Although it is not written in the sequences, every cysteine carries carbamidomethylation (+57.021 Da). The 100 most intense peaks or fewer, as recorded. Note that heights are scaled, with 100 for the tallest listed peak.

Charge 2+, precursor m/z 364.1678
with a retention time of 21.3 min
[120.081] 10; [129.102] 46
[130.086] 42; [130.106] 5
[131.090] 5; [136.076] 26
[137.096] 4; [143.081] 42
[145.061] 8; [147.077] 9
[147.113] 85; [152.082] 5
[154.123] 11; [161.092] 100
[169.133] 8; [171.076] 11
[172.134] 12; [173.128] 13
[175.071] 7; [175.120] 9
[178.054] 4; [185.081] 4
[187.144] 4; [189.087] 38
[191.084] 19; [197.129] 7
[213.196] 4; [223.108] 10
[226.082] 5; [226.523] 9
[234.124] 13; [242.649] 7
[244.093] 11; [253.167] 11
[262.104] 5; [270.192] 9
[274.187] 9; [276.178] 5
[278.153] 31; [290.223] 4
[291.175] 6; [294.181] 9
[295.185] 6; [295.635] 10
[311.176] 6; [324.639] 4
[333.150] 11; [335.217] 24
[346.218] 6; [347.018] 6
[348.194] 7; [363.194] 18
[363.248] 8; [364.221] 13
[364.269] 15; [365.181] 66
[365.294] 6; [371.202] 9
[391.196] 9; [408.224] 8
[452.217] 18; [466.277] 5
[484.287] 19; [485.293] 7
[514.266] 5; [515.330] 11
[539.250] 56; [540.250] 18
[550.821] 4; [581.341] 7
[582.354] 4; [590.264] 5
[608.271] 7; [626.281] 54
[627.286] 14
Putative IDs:
1. TSSSSMK, 98%
Modifications: none
Bond coverage: 5 of 6
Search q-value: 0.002
Measured neutral mass: 726.321 Da
Specificity: one end was not made by the enzyme
Order not shown by the fragments: none
Ion assignments: y1-H2O at 129.102; y1-NH3 at 130.086; y1-H2O M+1 at 130.106; y1-NH3 M+1 at 131.090; internal SS-CO at 147.077; y1 at 147.113; a2 at 161.092; b2-H2O at 171.076; internal SS at 175.071; b2 at 189.087; internal SSS-H2O at 244.093; internal SSS at 262.104; y2 at 278.153; y4 at 452.217; y5 at 539.250; y5 M+1 at 540.250; y6-H2O at 608.271; y6 at 626.281; y6 M+1 at 627.286

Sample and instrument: The sample originates from Homo sapiens. Enzyme used for proteolysis: trypsin. Note that the data were acquired on Q Exactive with HCD fragmentation.